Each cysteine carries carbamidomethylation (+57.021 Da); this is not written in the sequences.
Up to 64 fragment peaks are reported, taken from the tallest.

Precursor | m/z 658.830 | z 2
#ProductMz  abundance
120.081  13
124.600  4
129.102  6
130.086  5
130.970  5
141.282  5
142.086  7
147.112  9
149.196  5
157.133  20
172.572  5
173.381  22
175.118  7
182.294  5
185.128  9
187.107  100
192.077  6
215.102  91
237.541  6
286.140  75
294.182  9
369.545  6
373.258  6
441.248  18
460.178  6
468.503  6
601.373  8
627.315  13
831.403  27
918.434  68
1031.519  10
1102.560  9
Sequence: DVALSGFADFFK 99%
Modifications: none
Elemental formula: C63H89N13O18
Intensity explained: 82%
Bonds covered: 8 of 11
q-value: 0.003
Precursor neutral mass: 1315.645 Da
Specificity: one end was not made by the enzyme
Residues whose order the peaks leave open: D1-V2, G6-F7, A8-D9
Fragment assignments:
120.081  imm. F
129.102  y1-H2O
130.086  y1-NH3
147.112  y1
157.133  internal-AL-CO
185.128  internal-AL
187.107  a2
215.102  b2
286.140  b3
294.182  y2
441.248  y3
627.315  y5
831.403  y7
918.434  y8
1031.519  y9
1102.560  y10

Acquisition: The protease here was trypsin. The peptide ions were fragmented by HCD; the mass spectrometer was LTQ Orbitrap Velos.